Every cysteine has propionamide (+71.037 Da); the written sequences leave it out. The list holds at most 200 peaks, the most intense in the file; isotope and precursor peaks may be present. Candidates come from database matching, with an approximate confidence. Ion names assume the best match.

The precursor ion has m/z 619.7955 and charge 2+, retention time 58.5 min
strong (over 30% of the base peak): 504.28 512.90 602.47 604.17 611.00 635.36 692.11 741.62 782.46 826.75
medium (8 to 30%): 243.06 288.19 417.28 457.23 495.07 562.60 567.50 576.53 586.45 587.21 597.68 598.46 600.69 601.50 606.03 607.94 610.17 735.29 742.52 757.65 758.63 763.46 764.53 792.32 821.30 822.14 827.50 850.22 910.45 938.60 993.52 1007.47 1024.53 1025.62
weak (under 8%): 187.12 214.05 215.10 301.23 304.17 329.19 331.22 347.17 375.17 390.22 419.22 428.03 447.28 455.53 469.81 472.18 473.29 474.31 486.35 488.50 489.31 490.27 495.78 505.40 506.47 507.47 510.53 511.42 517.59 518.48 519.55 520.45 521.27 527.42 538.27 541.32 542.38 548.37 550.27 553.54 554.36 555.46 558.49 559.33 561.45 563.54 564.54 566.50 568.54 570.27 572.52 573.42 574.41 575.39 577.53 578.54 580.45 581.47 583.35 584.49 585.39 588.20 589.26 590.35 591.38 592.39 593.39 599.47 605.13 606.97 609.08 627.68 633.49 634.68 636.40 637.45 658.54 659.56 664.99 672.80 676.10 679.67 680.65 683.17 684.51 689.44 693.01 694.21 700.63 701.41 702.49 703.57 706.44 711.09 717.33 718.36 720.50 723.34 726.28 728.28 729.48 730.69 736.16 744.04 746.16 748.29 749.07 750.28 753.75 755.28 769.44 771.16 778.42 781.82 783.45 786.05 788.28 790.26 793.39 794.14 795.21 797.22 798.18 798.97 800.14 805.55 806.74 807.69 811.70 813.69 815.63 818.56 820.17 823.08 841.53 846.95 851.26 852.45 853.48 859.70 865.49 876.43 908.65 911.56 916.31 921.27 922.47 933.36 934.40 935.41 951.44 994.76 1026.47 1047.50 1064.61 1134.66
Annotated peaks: y2 +LR = 288.19 | y3 +E = 417.28 | y4 +S = 504.28 | y5 +M = 635.36 | y6 +F = 782.46 | y7 +Q = 910.45 | y8 +N = 1024.53 | y8^2 = 512.90 | b3 +DVN = 329.19 | b4 +Q = 457.23 | b5 +F = 604.17 | b6 +M = 735.29 | b8 +SE = 951.44 | y8-NH3 = 1007.47 | b5-NH3 = 587.21 | b6-H2O = 717.33 | b8-H2O = 933.36 | b8-NH3 = 934.40 | b9-NH3 = 1047.50 | a2 = 187.12 | precursor-H2O^2 = 611.00 | y4 13C = 505.40 | b5-NH3 13C = 588.20 | b5 13C = 605.13 | y5 13C = 636.40 | b6 13C = 736.16 | y6 13C = 783.45 | y7 13C = 911.56
Candidates:
1) DVNQFMSELR (prob. 99%)
PTMs: none | Precursor mass error: +0.3 ppm | Intensity explained: 35% | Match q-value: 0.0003 | Order taken from the database: D1-V2, L9-R10

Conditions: Experimental condition: run type: fraction series; organism: Methanosaeta and Candidatus Velamenicoccus archaeovorus (enrichment culture); material: cells; medium: methanogenic medium with limonene as carbon source; extract: 10 000 S pellet (10kS cells); fraction: gel slice 10. Proteolysis: trypsin. MS/MS on LTQ Orbitrap Velos, fragmentation by CID. MS2 resolution: low (0.5 m/z tolerance).